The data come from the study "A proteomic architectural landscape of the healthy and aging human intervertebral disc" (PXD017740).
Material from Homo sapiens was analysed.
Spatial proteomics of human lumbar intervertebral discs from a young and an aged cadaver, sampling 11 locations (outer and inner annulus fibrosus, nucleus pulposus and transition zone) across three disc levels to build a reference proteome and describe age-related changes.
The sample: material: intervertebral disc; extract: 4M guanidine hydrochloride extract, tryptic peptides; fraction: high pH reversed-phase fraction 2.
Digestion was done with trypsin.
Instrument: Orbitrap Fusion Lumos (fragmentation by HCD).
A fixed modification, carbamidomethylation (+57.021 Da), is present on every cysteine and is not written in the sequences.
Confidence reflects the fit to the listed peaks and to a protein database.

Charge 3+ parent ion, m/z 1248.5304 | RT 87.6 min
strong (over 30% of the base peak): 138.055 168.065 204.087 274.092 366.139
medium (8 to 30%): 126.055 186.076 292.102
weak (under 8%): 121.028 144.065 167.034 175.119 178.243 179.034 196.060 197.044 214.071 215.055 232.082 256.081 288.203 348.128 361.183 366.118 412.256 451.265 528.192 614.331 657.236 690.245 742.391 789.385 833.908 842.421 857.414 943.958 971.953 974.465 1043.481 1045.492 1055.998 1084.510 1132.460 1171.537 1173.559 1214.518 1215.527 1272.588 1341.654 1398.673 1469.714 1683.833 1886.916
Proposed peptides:
  LANLTQGEDQYYLR plus an N-glycan near 2060 Da; its composition is open (90%)
Neutral mass: 3742.569 Da
Ions assigned: 204.087 = HexNAc, 138.055 = HexNAc fragment, 366.139 = HexHexNAc, 168.065 = HexNAc-2H2O, 274.092 = NeuAc-H2O, 186.076 = HexNAc-H2O, 292.102 = NeuAc, 1886.916 = Y1, 528.192 = Hex2HexNAc, 943.958 = Y1++, 1043.481 = y8, 1272.588 = y10, 657.236 = HexHexNAcNeuAc, 144.065 = HexNAc fragment, 742.391 = y5, 842.421 = Y0++, 1045.492 = Y2++, 1171.537 = y9, 1683.833 = Y0, 175.119 = y1, 857.414 = y6, 451.265 = y3, 412.256 = b4, 614.331 = y4, 288.203 = y2